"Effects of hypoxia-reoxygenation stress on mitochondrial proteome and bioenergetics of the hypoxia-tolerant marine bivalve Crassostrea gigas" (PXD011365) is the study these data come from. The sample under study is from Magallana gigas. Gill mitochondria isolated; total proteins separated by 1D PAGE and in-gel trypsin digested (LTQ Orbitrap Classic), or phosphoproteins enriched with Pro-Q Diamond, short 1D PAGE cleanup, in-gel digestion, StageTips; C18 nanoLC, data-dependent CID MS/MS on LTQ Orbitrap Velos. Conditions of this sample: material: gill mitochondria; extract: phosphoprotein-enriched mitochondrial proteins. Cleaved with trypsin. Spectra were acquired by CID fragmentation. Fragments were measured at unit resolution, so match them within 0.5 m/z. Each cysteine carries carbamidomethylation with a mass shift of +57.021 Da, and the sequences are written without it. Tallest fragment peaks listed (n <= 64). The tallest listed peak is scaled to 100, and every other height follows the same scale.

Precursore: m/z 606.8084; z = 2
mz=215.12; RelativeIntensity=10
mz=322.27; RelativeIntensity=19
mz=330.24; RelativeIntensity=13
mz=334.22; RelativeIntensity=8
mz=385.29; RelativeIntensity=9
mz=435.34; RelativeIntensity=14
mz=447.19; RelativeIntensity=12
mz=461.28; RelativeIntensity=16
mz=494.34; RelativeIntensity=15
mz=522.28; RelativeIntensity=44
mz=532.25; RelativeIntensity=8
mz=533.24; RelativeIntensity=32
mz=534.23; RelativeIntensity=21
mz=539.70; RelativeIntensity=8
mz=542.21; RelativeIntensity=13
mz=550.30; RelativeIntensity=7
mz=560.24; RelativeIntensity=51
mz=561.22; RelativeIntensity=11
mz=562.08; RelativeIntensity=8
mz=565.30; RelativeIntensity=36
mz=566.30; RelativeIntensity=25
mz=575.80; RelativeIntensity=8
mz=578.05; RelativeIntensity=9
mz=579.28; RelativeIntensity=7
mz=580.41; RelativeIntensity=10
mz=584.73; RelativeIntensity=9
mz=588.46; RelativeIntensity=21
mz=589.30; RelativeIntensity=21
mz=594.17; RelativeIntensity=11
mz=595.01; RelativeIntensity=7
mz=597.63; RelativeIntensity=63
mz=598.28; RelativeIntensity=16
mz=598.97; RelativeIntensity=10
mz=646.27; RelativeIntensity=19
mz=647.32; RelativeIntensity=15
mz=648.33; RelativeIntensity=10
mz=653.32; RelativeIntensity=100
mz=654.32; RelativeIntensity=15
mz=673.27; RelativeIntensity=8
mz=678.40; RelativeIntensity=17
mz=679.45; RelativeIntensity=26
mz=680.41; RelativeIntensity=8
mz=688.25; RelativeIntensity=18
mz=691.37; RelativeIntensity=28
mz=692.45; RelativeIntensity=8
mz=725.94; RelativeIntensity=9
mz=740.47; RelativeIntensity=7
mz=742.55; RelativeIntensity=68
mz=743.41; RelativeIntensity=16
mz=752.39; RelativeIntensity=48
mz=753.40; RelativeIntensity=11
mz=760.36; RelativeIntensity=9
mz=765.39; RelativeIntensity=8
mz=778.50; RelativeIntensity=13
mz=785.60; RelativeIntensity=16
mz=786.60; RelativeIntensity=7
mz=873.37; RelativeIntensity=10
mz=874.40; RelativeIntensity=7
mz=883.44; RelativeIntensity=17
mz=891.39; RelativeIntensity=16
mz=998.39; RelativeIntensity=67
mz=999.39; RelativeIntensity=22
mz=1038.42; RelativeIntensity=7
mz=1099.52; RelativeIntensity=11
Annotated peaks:
- 322.27: y(2)
- 435.34: y(3)
- 522.28: y(4)
- 653.32: y(5)
- 752.39: y(6)
- 883.44: y(7)
- 998.39: y(8)
- 1099.52: y(9)
- 550.30: y(9)^2
- 215.12: b(2)
- 330.24: b(3)
- 461.28: b(4)
- 560.24: b(5)
- 691.37: b(6)
- 891.39: b(8)
- 1038.42: b(9)
- 542.21: b(5)-H2O
- 673.27: b(6)-H2O
- 760.36: b(7)-H2O
- 873.37: b(8)-H2O
- 532.25: a(5)
- 597.63: precursor-H2O^2
- 561.22: b(5) M+1
- 654.32: y(5) M+1
- 692.45: b(6) M+1
- 753.40: y(6) M+1
- 999.39: y(8) M+1
Plausible peptides:
  ITDMVMSLFR | 99%
PTMs: none; Chemical formula: C53H89N13O15S2; Precursor error: -1.7 ppm; Explained intensity: 53%; Cleavages seen: 9 of 9; Residues the ladder does not order: none